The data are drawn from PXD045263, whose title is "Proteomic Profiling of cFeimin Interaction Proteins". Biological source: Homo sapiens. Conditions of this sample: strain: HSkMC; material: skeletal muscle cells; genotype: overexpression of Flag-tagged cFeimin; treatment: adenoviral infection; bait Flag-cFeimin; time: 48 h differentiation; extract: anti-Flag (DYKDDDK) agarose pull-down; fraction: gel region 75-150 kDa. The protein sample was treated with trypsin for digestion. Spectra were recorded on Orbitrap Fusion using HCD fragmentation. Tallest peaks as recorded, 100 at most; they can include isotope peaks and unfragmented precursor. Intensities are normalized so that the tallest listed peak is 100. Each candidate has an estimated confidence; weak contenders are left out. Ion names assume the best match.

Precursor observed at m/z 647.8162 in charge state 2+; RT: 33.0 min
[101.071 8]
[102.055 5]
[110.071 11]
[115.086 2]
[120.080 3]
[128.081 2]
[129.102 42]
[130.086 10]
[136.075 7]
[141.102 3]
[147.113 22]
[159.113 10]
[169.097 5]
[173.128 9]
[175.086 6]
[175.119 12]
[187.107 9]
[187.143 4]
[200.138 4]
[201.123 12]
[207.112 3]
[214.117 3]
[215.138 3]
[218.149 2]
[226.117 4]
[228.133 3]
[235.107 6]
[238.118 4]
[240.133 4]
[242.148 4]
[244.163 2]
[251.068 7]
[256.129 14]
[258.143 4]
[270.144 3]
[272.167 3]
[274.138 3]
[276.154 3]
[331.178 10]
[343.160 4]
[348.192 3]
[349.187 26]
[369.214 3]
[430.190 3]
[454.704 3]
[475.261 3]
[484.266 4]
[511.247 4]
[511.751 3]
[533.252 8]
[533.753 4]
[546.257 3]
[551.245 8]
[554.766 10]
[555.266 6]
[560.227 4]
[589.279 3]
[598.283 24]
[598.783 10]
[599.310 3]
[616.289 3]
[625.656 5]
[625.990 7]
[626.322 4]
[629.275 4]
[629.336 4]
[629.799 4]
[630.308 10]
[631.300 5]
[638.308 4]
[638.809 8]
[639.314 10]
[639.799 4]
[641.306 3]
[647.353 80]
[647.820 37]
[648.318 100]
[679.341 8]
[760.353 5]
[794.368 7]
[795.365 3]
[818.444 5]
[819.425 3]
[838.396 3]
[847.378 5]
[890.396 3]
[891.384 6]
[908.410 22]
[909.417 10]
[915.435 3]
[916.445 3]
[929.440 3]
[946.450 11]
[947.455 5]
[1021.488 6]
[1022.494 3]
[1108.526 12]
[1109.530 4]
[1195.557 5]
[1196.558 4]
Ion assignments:
m/z 147.113: y1
m/z 349.187: y2
m/z 551.245: y4
m/z 679.341: y5
m/z 794.368: y6
m/z 908.410: y7
m/z 454.704: y7^2
m/z 1021.488: y8
m/z 511.247: y8^2
m/z 1108.526: y9
m/z 554.766: y9^2
m/z 1195.557: y10
m/z 598.283: y10^2
m/z 187.107: b2
m/z 274.138: b3
m/z 616.289: b6
m/z 946.450: b9
m/z 129.102: y1-H2O
m/z 130.086: y1-NH3
m/z 331.178: y2-H2O
m/z 890.396: y7-H2O
m/z 891.384: y7-NH3
m/z 546.257: y9-NH3^2
m/z 589.279: y10-H2O^2
m/z 169.097: b2-H2O
m/z 256.129: b3-H2O
m/z 369.214: b4-H2O
m/z 159.113: a2
m/z 638.809: p-H2O^2
m/z 647.820: p^2
m/z 173.128: internal-SI-CO
m/z 200.138: internal-IN-CO
m/z 201.123: internal-SI
m/z 228.133: internal-IN
m/z 343.160: internal-IND
m/z 430.190: internal-SIND
m/z 511.751: y8^2 iso1
m/z 555.266: y9^2 iso1
m/z 598.783: y10^2 iso1
m/z 639.314: p-H2O^2 iso1
m/z 795.365: y6 iso1
m/z 909.417: y7 iso1
m/z 947.455: b9 iso1
m/z 1022.494: y8 iso1
m/z 1109.530: y9 iso1
m/z 1196.558: y10 iso1
Best hit: VSSINDKSDW[+15.9949]K
Certainty: 0.90
Mods: oxidation on W10
Theoretical neutral mass: 1293.6201 Da
Mass error: -1.7 ppm
Protein: Unconventional myosin-Ic (MYO1C, O00159)
Residues: 275-285
Species: Homo sapiens
Neutral mass: 1293.618 Da